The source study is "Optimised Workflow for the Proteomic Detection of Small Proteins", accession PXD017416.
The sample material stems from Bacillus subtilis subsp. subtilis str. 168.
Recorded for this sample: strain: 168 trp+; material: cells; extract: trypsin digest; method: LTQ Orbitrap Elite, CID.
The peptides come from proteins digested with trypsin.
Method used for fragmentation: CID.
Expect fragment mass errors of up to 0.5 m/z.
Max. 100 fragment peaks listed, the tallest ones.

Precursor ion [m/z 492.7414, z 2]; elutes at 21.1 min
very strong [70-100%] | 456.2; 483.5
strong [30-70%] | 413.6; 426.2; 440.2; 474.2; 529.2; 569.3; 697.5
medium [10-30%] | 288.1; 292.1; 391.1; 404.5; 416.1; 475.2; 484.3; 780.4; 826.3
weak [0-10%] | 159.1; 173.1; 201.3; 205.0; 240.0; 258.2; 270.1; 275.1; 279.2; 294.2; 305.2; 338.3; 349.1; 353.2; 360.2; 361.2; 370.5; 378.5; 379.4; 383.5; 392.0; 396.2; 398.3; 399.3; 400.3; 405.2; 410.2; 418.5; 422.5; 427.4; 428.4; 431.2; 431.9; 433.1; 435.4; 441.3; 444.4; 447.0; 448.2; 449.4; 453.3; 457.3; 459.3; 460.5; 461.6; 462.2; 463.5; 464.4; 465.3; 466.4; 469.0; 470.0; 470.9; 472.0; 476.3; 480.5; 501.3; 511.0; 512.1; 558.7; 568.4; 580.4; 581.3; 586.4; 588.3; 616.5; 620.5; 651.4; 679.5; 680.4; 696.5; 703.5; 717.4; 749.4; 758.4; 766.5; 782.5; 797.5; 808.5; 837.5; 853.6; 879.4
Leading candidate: SAEQLGH[Carbamidomethyl]VS
P(correct): 0.90
Modifications: carbamidomethylation on H7
Chemical formula: C40H65N13O16
Calculated mass: 983.4672 Da
Mass error: +1.0 ppm
Bond coverage: 5 of 8
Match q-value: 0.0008
Protein's organism: Bacillus subtilis
Residues whose order the peaks leave open: S1-A2, G6-H7, V8-S9
Interpreted peaks:
mz,ion
456.2,y4
569.3,y5
697.5,y6
826.3,y7
413.6,y7^2
159.1,b2
288.1,b3
416.1,b4
529.2,b5
780.4,b7
270.1,b3-H2O
512.1,b5-NH3
440.2,b8^2 or y8-H2O^2
483.5,prec-H2O^2
457.3,y4+i